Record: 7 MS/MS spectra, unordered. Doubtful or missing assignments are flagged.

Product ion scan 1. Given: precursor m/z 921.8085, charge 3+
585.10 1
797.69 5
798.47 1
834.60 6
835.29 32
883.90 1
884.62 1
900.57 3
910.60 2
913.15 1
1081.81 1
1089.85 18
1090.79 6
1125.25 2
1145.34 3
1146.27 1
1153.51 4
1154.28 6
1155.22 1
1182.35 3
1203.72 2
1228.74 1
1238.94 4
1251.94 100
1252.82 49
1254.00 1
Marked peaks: 1251.94 y22^2+ or b22^2+; 1089.85 y19^2+; 797.69 y13^2+; 1153.51 y20^2+
Peptide call: IM[Oxidation]PVQPATAEDWRTEYSDLVLAIK as its M+1 isotope - tentative
Measured neutral mass: 2762.404 Da (M+1 peak)

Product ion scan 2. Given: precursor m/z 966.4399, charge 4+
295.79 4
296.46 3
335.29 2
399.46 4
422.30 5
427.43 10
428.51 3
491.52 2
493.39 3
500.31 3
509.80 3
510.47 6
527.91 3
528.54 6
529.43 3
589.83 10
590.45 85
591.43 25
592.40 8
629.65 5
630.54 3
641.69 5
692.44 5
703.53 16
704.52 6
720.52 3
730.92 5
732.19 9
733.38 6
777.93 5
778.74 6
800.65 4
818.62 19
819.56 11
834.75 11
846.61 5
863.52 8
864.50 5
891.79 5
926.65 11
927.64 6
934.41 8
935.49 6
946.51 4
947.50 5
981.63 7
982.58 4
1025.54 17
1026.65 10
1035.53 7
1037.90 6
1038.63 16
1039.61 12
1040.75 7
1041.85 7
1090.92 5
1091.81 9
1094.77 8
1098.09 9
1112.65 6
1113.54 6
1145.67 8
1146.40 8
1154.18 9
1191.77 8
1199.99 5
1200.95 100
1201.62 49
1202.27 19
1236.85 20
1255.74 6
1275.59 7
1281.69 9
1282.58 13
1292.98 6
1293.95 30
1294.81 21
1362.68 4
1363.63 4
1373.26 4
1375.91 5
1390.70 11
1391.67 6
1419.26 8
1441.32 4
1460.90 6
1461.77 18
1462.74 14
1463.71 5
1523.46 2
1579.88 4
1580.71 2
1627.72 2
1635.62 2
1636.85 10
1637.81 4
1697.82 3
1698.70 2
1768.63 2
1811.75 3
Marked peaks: 1200.95 y22^2+; 590.45 y5; 1293.95 y24^2+; 591.43 y5 13C; 818.62 y7; 1461.77 b14; 1025.54 b10; 1038.63 y9; 703.53 y6; 1462.74 b14 13C; 1039.61 y9 13C; 926.65 b9; 819.56 y7 13C; 834.75 y16^2+; 1390.70 b13; 427.43 b4; 1026.65 b10 13C; 1154.18 b21^2+; 1281.69 y12; 1191.77 y22-H2O^2+; 981.63 y8; 1391.67 b13 13C; 528.54 b5; 927.64 b9 13C; 1112.65 b11; 704.52 y6 13C; 510.47 b5-H2O; 422.30 y3; 982.58 y8 13C; 1579.88 b30^2+; 295.79 y5^2+; 428.51 b4 13C; 720.52 y14^2+; 493.39 y4; 529.43 b5 13C; 491.52 y8^2+; 335.29 y2
Peptide call: VTLITPDGEVSYDAPDDEYILDSAGDAGYDLPASC[Carbamidomethyl]R as its M+2 isotope - firm
Measured neutral mass: 3861.730 Da (M+2 peak)

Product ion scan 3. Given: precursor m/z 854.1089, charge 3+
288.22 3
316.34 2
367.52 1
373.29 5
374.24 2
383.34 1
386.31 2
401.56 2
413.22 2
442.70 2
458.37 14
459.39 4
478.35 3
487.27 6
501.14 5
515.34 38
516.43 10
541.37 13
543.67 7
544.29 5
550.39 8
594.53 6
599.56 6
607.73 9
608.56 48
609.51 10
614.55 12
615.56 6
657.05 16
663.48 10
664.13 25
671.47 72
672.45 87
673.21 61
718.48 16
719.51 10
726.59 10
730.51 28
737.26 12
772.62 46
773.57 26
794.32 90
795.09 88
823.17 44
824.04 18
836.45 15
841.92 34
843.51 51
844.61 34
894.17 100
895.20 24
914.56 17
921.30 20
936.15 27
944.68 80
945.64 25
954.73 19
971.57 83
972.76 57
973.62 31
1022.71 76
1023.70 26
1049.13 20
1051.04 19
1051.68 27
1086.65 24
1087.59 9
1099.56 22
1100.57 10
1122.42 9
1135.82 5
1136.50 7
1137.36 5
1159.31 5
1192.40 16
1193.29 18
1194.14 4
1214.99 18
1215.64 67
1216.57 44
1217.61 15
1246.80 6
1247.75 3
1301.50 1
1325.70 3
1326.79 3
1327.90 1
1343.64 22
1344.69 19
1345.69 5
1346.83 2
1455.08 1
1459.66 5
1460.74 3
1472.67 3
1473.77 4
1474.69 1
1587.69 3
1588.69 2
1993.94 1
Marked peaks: 894.17 b17^2+; 794.32 b14^2+; 672.45 y14^2+; 971.57 y11; 944.68 b18^2+; 1022.71 b20^2+; 671.47 y7; 1215.64 b11; 972.76 y11 13C; 843.51 y9; 608.56 b11^2+; 772.62 y8; 1216.57 b11 13C; 823.17 b15^2+; 515.34 y5; 844.61 y9 13C; 730.51 b13^2+; 773.57 y8 13C; 1086.65 b10; 1099.56 y12; 921.30 y19^2+; 1051.04 b21^2+; 914.56 y10; 657.05 b12^2+; 718.48 b6; 458.37 y4; 541.37 y12-H2O^2+; 614.55 y6; 737.26 y15^2+; 516.43 y5 13C; 663.48 y14-H2O^2+; 1100.57 y12 13C; 1087.59 b10 13C; 550.39 y12^2+; 615.56 y6 13C; 1246.80 y13; 1459.66 b13; 459.39 y4 13C; 1247.75 y13 13C; 1326.79 y14-NH3; 288.22 y2; 1460.74 b13 13C; 1325.70 y14-H2O; 1587.69 b14; 1588.69 b14 13C; 1327.90 y14-NH3 13C; 383.34 y3-H2O
Peptide call: IESHNHPSAIEPFQGAATGVGGILR as its M+2 isotope - firm
Measured neutral mass: 2559.305 Da (M+2 peak)

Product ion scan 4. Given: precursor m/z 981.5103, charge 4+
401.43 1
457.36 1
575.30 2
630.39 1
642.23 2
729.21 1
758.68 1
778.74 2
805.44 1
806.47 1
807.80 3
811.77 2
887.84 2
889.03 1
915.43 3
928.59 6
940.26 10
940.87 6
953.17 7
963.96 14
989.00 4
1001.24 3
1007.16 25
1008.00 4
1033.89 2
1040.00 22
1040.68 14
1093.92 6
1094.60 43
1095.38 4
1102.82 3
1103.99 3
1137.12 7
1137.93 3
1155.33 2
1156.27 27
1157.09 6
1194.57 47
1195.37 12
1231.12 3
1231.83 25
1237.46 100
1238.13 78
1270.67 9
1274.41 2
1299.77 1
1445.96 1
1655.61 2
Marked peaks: 1040.00 y29^3+; 963.96 y27^3+; 940.26 y26^3+; 989.00 y18^2+; 1102.82 y20^2+; 630.39 y5; 805.44 b7; 1299.77 y11
Peptide call: IVEDGQYVEAGTEVVKDIFSQSAGVAEVIEKNDILR as its M+2 isotope - tentative; alternatively IVEDGQYVEAGTEVVKDIFSQ[Deamidated]SAGVAEVIEKNDILR as its M+1 isotope - speculative
Deamidation and a 13C precursor both add about 1 Da.
Measured neutral mass: 3922.012 Da (M+2 peak)

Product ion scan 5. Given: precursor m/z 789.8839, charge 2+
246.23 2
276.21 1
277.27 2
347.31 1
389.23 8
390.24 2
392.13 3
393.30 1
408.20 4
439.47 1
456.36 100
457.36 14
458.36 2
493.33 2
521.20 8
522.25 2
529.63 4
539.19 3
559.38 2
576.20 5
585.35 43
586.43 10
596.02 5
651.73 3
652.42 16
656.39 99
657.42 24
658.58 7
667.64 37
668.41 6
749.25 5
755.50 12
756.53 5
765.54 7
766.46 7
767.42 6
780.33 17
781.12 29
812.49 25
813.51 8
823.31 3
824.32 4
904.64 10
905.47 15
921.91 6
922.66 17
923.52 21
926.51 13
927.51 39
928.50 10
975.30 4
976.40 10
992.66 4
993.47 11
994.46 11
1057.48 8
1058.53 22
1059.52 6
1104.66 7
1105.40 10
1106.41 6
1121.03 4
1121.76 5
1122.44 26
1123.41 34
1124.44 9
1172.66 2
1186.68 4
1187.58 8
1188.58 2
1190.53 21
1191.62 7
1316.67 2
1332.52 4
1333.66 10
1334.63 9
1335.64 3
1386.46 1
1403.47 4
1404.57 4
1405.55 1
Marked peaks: 456.36 y4; 656.39 y6; 585.35 y5; 927.51 y9; 667.64 y12^2+; 1123.41 b10; 781.12 parent-H2O^2+; 812.49 y8; 657.42 y6 13C; 1058.53 y10; 923.52 b8; 652.42 b5; 905.47 b8-H2O; 457.36 y4 13C; 755.50 y7; 994.46 b9; 976.40 b9-H2O; 1333.66 b12; 928.50 y9 13C; 1105.40 b10-H2O; 586.43 y5 13C; 1334.63 y12; 1124.44 b10 13C; 1187.58 y11; 521.20 b4; 813.51 y8 13C; 1059.52 y10 13C; 749.25 b6-H2O; 756.53 y7 13C; 824.32 b7; 1404.57 b13; 392.13 b3; 1335.64 y12 13C; 1188.58 y11 13C; 246.23 y2; 522.25 b4 13C; 1405.55 b13 13C; 393.30 b3 13C
Peptide call: IMFEMN[Deamidated]GVAEPIAR - firm
Measured neutral mass: 1577.753 Da

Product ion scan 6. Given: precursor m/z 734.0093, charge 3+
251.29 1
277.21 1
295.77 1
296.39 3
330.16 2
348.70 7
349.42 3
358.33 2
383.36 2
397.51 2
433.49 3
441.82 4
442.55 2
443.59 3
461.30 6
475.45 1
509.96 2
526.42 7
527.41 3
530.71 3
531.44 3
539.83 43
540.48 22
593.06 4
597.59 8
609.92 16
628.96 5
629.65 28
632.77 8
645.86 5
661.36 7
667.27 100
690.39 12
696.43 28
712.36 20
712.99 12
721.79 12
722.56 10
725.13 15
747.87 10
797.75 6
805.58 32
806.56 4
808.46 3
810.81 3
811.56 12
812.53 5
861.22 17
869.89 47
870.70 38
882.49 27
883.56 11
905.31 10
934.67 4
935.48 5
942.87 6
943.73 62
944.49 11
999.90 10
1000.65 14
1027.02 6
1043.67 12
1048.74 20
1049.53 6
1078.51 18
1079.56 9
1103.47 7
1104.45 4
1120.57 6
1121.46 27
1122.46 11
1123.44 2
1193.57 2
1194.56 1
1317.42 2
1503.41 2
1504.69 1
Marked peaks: 667.27 y18^3+; 943.73 y17^2+; 869.89 y16^2+; 539.83 y10^2+; 805.58 y15^2+; 696.43 y6; 629.65 y17^3+; 882.49 y8; 1121.46 b10; 1078.51 y10; 609.92 b11^2+; 811.56 y7; 1043.67 y19^2+; 690.39 y13^2+; 1122.46 b10 13C; 883.56 y8 13C; 747.87 y14^2+; 999.90 y18^2+; 1079.56 y10 13C; 632.77 y12^2+; 597.59 y11^2+; 526.42 y4; 1103.47 b10-H2O; 348.70 y6^2+; 1027.02 b19^2+; 461.30 b4; 935.48 b8; 812.53 y7 13C; 1104.45 b10-H2O 13C; 441.82 y8^2+; 527.41 y4 13C; 1193.57 y11; 1194.56 y11 13C
Peptide call: LSLM[Oxidation]EDDDADPVADGIELHK as its M+1 isotope - firm
Measured neutral mass: 2199.006 Da (M+1 peak)

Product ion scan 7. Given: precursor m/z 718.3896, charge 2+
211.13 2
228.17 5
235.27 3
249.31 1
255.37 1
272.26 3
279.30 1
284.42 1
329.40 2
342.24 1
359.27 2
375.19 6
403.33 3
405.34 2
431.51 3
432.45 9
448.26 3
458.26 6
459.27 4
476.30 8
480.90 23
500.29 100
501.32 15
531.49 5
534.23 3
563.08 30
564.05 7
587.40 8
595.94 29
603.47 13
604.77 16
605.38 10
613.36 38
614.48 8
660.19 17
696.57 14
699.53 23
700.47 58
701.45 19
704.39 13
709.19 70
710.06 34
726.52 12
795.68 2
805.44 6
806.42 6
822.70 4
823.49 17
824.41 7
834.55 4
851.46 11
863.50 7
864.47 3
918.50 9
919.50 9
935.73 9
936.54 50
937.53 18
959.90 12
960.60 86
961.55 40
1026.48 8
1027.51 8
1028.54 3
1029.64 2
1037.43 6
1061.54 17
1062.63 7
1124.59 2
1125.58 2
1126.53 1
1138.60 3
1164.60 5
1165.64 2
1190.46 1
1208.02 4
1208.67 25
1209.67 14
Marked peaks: 500.29 y4; 960.60 y8; 709.19 parent-H2O^2+; 936.54 b8; 961.55 y8 13C; 613.36 y5; 595.94 y10-H2O^2+; 1208.67 y10; 480.90 y8^2+; 937.53 b8 13C; 1061.54 y9; 823.49 b7; 604.77 y10^2+; 501.32 y4 13C; 1209.67 y10 13C; 726.52 y6; 919.50 b8-NH3; 918.50 b8-H2O; 432.45 y7^2+; 614.48 y5 13C; 476.30 b4; 1062.63 y9 13C; 824.41 b7 13C; 863.50 y7; 806.42 b7-NH3; 805.44 b7-H2O; 375.19 b3; 458.26 b4-H2O; 531.49 y9^2+; 228.17 b2; 1164.60 b10; 272.26 y2; 864.47 y7 13C; 403.33 y3; 448.26 a4; 1165.64 b10 13C; 211.13 b2-NH3
Peptide call: VQFTPHLIPMPR - good
Measured neutral mass: 1434.765 Da

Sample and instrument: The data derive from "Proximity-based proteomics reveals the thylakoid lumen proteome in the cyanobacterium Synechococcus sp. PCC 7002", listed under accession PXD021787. Species in the dataset: Synechococcus sp. and Picosynechococcus sp. PCC 7002. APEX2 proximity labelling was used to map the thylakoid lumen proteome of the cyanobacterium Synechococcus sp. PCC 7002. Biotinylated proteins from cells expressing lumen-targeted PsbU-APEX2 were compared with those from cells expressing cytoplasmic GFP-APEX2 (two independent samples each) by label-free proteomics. Proteins were digested with trypsin. Instrument | Q Exactive HF-X. Fragments were measured at unit resolution, so match them within 0.5 m/z.